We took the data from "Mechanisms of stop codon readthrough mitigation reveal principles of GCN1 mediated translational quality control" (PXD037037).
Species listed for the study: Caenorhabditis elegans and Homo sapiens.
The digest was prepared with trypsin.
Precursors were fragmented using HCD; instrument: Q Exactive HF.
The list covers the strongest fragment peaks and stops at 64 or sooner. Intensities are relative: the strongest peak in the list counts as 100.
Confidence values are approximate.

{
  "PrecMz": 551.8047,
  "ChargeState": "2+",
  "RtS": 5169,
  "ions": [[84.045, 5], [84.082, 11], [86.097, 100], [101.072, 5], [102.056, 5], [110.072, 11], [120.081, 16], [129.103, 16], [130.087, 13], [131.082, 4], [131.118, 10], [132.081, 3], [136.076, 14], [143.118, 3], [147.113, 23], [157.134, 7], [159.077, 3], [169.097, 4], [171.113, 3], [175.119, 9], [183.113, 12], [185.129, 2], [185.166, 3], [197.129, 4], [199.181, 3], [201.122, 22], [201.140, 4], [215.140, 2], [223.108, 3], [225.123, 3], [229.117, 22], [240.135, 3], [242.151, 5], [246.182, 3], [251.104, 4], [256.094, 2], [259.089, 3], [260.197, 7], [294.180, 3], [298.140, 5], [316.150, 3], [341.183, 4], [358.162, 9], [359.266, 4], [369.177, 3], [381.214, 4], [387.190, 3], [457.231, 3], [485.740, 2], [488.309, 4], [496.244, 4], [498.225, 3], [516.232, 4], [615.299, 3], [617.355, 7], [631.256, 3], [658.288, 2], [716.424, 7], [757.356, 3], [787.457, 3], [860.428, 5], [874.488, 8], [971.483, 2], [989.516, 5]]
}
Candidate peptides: {"DLASVEN(deam)LLK": "tentative", "DLSAVEN(deam)LLK": "tentative"}
The order of two neighbouring residues is in doubt.
Ions assigned, taking the likeliest candidate:
| m/z | ion |
|---|---|
| 84.045 | E-H2O immonium |
| 84.082 | K-NH3 immonium |
| 86.097 | L/I immonium |
| 102.056 | E immonium |
| 129.103 | y1-H2O |
| 130.087 | y1-NH3 |
| 131.082 | int(AS-CO) |
| 147.113 | y1 |
| 157.134 | int(LA-CO) |
| 159.077 | int(AS) |
| 185.129 | int(LA) |
| 201.122 | a2 |
| 229.117 | b2 |
| 260.197 | y2 |
| 298.140 | int(SVE-H2O) |
| 316.150 | int(SVE) |
| 358.162 | int(EN(deam)L) |
| 369.177 | b4-H2O |
| 387.190 | b4 |
| 457.231 | int(VEN(deam)L) |
| 488.309 | y4 |
| 615.299 | b6 |
| 617.355 | y5 |
| 716.424 | y6 |
| 874.488 | y8 |